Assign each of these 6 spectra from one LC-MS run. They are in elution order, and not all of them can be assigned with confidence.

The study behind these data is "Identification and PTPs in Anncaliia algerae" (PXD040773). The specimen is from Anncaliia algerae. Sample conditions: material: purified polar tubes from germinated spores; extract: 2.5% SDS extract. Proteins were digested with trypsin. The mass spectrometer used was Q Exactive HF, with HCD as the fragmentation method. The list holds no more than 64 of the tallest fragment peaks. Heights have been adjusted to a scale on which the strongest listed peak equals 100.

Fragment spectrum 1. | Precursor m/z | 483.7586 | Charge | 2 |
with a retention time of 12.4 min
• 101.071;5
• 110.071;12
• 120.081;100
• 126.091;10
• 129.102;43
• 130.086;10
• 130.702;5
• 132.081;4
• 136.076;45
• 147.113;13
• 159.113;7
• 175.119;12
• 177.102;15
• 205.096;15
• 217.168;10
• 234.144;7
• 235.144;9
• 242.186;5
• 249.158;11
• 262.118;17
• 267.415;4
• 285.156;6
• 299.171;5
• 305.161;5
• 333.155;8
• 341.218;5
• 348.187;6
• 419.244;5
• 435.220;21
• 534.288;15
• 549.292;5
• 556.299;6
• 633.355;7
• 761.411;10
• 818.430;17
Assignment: FGGAVVSNSK as its M+1 isotope - secure
Peak labels:
• 101.071;5 [?]
• 110.071;12 [?]
• 120.081;100 [imm. F]
• 126.091;10 [?]
• 129.102;43 [y_1-H2O]
• 130.086;10 [y_1-NH3]
• 130.702;5 [?]
• 132.081;4 [?]
• 136.076;45 [?]
• 147.113;13 [y_1]
• 159.113;7 [?]
• 175.119;12 [?]
• 177.102;15 [a_2]
• 205.096;15 [b_2]
• 217.168;10 [?]
• 234.144;7 [y_2]
• 235.144;9 [?]
• 242.186;5 [?]
• 249.158;11 [?]
• 262.118;17 [b_3]
• 267.415;4 [?]
• 285.156;6 [int. GGAV]
• 299.171;5 [?]
• 305.161;5 [a_4]
• 333.155;8 [b_4]
• 341.218;5 [?]
• 348.187;6 [y_3]
• 419.244;5 [?]
• 435.220;21 [y_4]
• 534.288;15 [y_5]
• 549.292;5 [?]
• 556.299;6 [?]
• 633.355;7 [y_6]
• 761.411;10 [y_8]
• 818.430;17 [y_9]

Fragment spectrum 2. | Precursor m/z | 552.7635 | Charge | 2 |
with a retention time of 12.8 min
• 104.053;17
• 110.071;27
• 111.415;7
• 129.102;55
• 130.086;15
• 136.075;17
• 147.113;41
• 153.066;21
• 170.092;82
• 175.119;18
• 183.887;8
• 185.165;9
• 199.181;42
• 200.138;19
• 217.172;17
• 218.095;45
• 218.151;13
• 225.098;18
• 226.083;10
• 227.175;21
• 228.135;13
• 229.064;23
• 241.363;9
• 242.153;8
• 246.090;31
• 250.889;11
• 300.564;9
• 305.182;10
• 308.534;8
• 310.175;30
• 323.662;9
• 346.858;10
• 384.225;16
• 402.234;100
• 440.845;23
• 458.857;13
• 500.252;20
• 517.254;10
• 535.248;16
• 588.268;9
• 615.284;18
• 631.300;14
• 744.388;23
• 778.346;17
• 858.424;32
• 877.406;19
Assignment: NMNLNDPSAK as its M+1 isotope - secure
Peak labels:
• 104.053;17 [imm. M]
• 110.071;27 [?]
• 111.415;7 [?]
• 129.102;55 [y_1-H2O]
• 130.086;15 [y_1-NH3]
• 136.075;17 [?]
• 147.113;41 [y_1]
• 153.066;21 [?]
• 170.092;82 [?]
• 175.119;18 [?]
• 183.887;8 [?]
• 185.165;9 [?]
• 199.181;42 [?]
• 200.138;19 [y_2-H2O]
• 217.172;17 [?]
• 218.095;45 [a_2]
• 218.151;13 [y_2]
• 225.098;18 [?]
• 226.083;10 [?]
• 227.175;21 [?]
• 228.135;13 [?]
• 229.064;23 [b_2-NH3]
• 241.363;9 [?]
• 242.153;8 [?]
• 246.090;31 [b_2]
• 250.889;11 [?]
• 300.564;9 [?]
• 305.182;10 [y_3]
• 308.534;8 [?]
• 310.175;30 [?]
• 323.662;9 [?]
• 346.858;10 [?]
• 384.225;16 [y_4-H2O]
• 402.234;100 [y_4]
• 440.845;23 [?]
• 458.857;13 [?]
• 500.252;20 [?]
• 517.254;10 [y_5]
• 535.248;16 [?]
• 588.268;9 [?]
• 615.284;18 [?]
• 631.300;14 [y_6]
• 744.388;23 [y_7]
• 778.346;17 [?]
• 858.424;32 [y_8]
• 877.406;19 [?]

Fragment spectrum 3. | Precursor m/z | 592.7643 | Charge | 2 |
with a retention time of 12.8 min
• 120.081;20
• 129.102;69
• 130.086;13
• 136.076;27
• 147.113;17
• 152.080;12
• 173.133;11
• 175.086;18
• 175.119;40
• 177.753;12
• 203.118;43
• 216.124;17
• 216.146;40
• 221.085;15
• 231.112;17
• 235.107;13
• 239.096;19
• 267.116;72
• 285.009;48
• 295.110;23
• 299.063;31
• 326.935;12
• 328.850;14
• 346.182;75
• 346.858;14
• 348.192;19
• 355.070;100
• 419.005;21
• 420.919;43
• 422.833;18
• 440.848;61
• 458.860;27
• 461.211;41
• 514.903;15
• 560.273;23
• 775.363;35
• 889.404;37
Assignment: M(+15.99)FNTNVDGNR as its M+1 isotope - secure
Peak labels:
• 120.081;20 [imm. F]
• 129.102;69 [?]
• 130.086;13 [?]
• 136.076;27 [?]
• 147.113;17 [?]
• 152.080;12 [?]
• 173.133;11 [?]
• 175.086;18 [?]
• 175.119;40 [y_1]
• 177.753;12 [?]
• 203.118;43 [?]
• 216.124;17 [?]
• 216.146;40 [?]
• 221.085;15 [?]
• 231.112;17 [b_2-CH4SO]
• 235.107;13 [?]
• 239.096;19 [?]
• 267.116;72 [a_2]
• 285.009;48 [?]
• 295.110;23 [b_2]
• 299.063;31 [?]
• 326.935;12 [?]
• 328.850;14 [?]
• 346.182;75 [y_3]
• 346.858;14 [?]
• 348.192;19 [?]
• 355.070;100 [?]
• 419.005;21 [?]
• 420.919;43 [?]
• 422.833;18 [?]
• 440.848;61 [?]
• 458.860;27 [?]
• 461.211;41 [y_4]
• 514.903;15 [?]
• 560.273;23 [y_5]
• 775.363;35 [y_7]
• 889.404;37 [y_8]

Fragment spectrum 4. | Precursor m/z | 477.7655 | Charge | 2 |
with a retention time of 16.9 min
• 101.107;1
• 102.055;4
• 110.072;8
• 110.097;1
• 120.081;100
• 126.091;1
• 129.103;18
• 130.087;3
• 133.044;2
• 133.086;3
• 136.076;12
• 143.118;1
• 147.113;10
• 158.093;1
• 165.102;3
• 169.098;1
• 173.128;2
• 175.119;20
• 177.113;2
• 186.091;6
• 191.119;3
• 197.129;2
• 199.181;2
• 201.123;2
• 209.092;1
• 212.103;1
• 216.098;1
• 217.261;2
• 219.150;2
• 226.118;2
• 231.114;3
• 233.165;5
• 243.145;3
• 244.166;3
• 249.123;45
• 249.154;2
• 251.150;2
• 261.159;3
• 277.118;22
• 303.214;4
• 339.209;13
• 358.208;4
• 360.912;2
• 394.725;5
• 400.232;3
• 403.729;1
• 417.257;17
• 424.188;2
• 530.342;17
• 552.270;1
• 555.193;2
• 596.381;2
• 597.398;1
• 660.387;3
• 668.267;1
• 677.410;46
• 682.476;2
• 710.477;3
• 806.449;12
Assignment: FEFINKR as its M+1 isotope - secure
Peak labels:
• 101.107;1 [imm. K]
• 102.055;4 [imm. E]
• 110.072;8 [?]
• 110.097;1 [?]
• 120.081;100 [imm. F]
• 126.091;1 [?]
• 129.103;18 [?]
• 130.087;3 [?]
• 133.044;2 [?]
• 133.086;3 [?]
• 136.076;12 [?]
• 143.118;1 [?]
• 147.113;10 [?]
• 158.093;1 [y_1-NH3]
• 165.102;3 [?]
• 169.098;1 [?]
• 173.128;2 [?]
• 175.119;20 [y_1]
• 177.113;2 [?]
• 186.091;6 [?]
• 191.119;3 [?]
• 197.129;2 [?]
• 199.181;2 [?]
• 201.123;2 [?]
• 209.092;1 [?]
• 212.103;1 [?]
• 216.098;1 [?]
• 217.261;2 [?]
• 219.150;2 [?]
• 226.118;2 [?]
• 231.114;3 [?]
• 233.165;5 [int. FI-CO]
• 243.145;3 [int. NK]
• 244.166;3 [?]
• 249.123;45 [a_2]
• 249.154;2 [?]
• 251.150;2 [?]
• 261.159;3 [int. FI]
• 277.118;22 [b_2]
• 303.214;4 [y_2]
• 339.209;13 [y_5++]
• 358.208;4 [?]
• 360.912;2 [?]
• 394.725;5 [y_6-H2O++]
• 400.232;3 [y_3-NH3]
• 403.729;1 [y_6++]
• 417.257;17 [y_3]
• 424.188;2 [b_3]
• 530.342;17 [y_4]
• 552.270;1 [?]
• 555.193;2 [?]
• 596.381;2 [?]
• 597.398;1 [?]
• 660.387;3 [y_5-NH3]
• 668.267;1 [?]
• 677.410;46 [y_5]
• 682.476;2 [?]
• 710.477;3 [?]
• 806.449;12 [y_6]

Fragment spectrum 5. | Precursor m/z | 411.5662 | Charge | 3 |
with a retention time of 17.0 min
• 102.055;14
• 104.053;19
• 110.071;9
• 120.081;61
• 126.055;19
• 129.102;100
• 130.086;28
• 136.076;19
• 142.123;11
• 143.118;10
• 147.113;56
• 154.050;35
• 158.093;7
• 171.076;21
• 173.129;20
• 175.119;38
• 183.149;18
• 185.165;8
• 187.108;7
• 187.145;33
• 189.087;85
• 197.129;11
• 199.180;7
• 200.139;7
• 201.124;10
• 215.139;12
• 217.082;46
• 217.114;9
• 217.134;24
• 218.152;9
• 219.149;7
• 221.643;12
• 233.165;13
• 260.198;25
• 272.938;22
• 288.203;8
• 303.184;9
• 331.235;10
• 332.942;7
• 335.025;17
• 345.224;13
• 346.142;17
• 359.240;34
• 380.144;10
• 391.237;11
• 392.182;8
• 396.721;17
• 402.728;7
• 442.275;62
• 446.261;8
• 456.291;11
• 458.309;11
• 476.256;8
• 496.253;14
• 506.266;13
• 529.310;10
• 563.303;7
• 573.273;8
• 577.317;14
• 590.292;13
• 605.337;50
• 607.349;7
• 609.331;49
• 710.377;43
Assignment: KSM(+15.99)INISPIGR as its M+1 isotope - secure
Peak labels:
• 102.055;14 [?]
• 104.053;19 [imm. M]
• 110.071;9 [?]
• 120.081;61 [?]
• 126.055;19 [?]
• 129.102;100 [?]
• 130.086;28 [?]
• 136.076;19 [?]
• 142.123;11 [?]
• 143.118;10 [?]
• 147.113;56 [?]
• 154.050;35 [?]
• 158.093;7 [y_1-NH3]
• 171.076;21 [?]
• 173.129;20 [?]
• 175.119;38 [y_1]
• 183.149;18 [?]
• 185.165;8 [?]
• 187.108;7 [?]
• 187.145;33 [?]
• 189.087;85 [?]
• 197.129;11 [?]
• 199.180;7 [?]
• 200.139;7 [?]
• 201.124;10 [?]
• 215.139;12 [?]
• 217.082;46 [?]
• 217.114;9 [?]
• 217.134;24 [?]
• 218.152;9 [?]
• 219.149;7 [?]
• 221.643;12 [y_4++]
• 233.165;13 [?]
• 260.198;25 [?]
• 272.938;22 [?]
• 288.203;8 [?]
• 303.184;9 [?]
• 331.235;10 [?]
• 332.942;7 [?]
• 335.025;17 [?]
• 345.224;13 [y_3]
• 346.142;17 [b_3-NH3]
• 359.240;34 [?]
• 380.144;10 [?]
• 391.237;11 [?]
• 392.182;8 [?]
• 396.721;17 [?]
• 402.728;7 [?]
• 442.275;62 [y_4]
• 446.261;8 [?]
• 456.291;11 [?]
• 458.309;11 [?]
• 476.256;8 [b_4]
• 496.253;14 [?]
• 506.266;13 [?]
• 529.310;10 [y_5]
• 563.303;7 [?]
• 573.273;8 [b_5-NH3]
• 577.317;14 [?]
• 590.292;13 [b_5]
• 605.337;50 [?]
• 607.349;7 [?]
• 609.331;49 [?]
• 710.377;43 [?]

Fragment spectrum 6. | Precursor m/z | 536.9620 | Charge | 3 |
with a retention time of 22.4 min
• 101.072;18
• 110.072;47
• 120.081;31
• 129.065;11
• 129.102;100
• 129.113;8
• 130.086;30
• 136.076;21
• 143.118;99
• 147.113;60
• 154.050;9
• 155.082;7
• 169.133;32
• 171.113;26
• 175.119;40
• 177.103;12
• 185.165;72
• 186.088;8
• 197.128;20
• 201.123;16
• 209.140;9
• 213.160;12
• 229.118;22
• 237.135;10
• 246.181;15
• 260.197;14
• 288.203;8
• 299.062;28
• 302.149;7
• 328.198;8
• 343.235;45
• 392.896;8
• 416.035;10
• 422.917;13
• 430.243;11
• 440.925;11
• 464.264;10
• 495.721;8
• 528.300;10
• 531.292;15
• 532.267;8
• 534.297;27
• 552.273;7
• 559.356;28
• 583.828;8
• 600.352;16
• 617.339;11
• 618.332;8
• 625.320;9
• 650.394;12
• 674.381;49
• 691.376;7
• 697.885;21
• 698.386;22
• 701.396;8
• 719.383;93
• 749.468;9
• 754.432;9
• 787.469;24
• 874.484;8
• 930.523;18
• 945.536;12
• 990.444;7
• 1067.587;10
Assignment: not identified